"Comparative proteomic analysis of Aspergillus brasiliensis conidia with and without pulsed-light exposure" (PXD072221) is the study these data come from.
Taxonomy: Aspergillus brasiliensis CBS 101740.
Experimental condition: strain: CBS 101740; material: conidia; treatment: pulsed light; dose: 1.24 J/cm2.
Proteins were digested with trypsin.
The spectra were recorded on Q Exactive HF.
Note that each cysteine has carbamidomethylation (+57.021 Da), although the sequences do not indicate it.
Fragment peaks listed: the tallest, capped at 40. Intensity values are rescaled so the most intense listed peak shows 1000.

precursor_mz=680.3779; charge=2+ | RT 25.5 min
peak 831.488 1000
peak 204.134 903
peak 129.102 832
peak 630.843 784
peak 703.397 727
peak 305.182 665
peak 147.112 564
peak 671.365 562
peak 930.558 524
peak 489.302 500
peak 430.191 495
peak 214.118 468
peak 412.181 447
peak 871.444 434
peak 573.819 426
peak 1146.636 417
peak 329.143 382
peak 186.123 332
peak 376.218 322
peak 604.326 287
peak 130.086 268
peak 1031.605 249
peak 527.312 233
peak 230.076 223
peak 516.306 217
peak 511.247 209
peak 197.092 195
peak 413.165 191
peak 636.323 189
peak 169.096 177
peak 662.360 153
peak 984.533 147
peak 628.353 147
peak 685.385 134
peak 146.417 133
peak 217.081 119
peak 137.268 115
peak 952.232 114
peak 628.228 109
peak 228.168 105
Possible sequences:
* VNDTVKVDIATGK, 99%
Mods: none | Calculated mass: 1358.7405 Da | Precursor mass error: +0.5 ppm | From protein: 40S ribosomal protein S4 (ASPBRDRAFT_51000, A0A1L9V2R0) | Residues: 156-168 | Organism: Aspergillus brasiliensis | Observed mass: 1358.741 Da | Residues whose order the peaks leave open: none
Ion assignments: 129.10 = y1-H2O | 130.09 = y1-NH3 | 147.11 = y1 | 186.12 = a2 | 197.09 = b2-NH3 | 204.13 = y2 | 214.12 = b2 | 217.08 = internal DT | 228.17 = internal VK | 230.08 = internal ND | 305.18 = y3 | 329.14 = b3 | 376.22 = y4 | 412.18 = b4-H2O | 413.17 = b4-NH3 | 430.19 = b4 | 489.30 = y5 | 511.25 = b5-H2O | 516.31 = y10^2 | 573.82 = y11^2 | 604.33 = y6 | 630.84 = y12^2 | 671.37 = parent-H2O^2 | 685.39 = y7-H2O | 703.40 = y7 | 831.49 = y8 | 871.44 = b8 | 930.56 = y9 | 984.53 = b9 | 1031.61 = y10 | 1146.64 = y11